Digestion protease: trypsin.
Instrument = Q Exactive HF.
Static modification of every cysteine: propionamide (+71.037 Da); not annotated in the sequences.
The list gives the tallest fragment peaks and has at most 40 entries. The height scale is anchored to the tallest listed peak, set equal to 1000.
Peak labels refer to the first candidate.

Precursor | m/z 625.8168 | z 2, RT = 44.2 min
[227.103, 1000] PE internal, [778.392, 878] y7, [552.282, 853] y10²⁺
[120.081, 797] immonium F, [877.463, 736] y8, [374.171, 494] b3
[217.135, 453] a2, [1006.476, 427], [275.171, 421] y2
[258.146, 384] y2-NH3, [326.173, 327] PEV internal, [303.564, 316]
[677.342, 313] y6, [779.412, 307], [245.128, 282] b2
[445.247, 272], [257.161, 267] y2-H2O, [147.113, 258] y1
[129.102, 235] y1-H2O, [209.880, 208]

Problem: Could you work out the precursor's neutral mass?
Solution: Applying (m/z − 1.00728) × 2 yields 1249.619 Da.

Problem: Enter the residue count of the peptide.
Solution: Its length is 11 residues.

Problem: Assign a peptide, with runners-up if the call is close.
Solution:
#1 FPEVTSSLDQK | almost certain

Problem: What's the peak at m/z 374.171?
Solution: m/z 374.171, ion b3, the first 3 residues (FPE), charge 1+.